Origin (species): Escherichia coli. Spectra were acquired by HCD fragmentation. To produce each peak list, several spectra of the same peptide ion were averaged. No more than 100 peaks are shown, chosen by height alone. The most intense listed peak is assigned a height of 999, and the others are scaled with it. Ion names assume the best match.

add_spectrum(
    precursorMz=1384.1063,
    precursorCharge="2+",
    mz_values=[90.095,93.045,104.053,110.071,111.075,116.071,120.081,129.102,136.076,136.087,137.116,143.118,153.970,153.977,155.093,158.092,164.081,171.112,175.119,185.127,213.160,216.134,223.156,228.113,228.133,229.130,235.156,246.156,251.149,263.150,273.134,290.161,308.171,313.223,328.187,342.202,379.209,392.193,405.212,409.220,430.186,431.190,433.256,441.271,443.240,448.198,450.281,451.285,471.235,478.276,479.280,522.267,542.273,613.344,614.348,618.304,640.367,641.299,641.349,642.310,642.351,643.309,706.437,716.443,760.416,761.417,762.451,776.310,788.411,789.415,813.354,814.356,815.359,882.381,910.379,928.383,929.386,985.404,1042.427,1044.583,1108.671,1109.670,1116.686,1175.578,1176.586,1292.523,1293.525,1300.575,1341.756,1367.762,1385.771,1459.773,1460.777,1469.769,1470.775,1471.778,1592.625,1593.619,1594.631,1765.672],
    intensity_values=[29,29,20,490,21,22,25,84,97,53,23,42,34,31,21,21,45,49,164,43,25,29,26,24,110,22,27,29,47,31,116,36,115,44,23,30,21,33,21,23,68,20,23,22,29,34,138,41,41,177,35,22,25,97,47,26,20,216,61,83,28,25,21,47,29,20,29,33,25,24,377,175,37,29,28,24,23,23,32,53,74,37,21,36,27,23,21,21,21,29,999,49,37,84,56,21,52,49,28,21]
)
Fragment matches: y1 +R (175.119); y2 +A (246.156); y3 +Y (409.220); y5 +MT (641.299); y7 +GD (813.354); y8 +N(+0.98) (928.383); y9 +G (985.404); y10 +G (1042.427); y12 +SY (1292.523); b2 +AV (171.112); b3 +G (228.133); b5 +LH (478.276); b6 +Y (641.349); b7 +F (788.411); y1-NH3 (158.092); y2-NH3 (229.130); y3-NH3 (392.193); y8-H2O (910.379); a2 (143.118); a5 (450.281); a6 (613.344); a7 (760.416); internal GLH (308.171); internal HYF (448.198); internal GLHY (471.235); M immonium (104.053); H immonium (110.071); F immonium (120.081); Y immonium (136.076); H immonium M+1 (111.075); a5 M+1 (451.285); b5 M+1 (479.280); a6 M+1 (614.348); y5 M+1 (642.310); b6 M+1 (642.351); y5 M+2 (643.309); a7 M+1 (761.417); b7 M+1 (789.415); y7 M+1 (814.356); y7 M+2 (815.359); y8 M+1 (929.386); y12 M+1 (1293.525)
Best hit: AVGLHYFSKGNGEDSYGGN(+0.98)GDMTYAR
ID confidence: secure, 99%
Matched intensity: 51%; Order not shown by the fragments: A1-V2, L4-H5, S8-D14, S15-Y16, G20-D21, M22-T23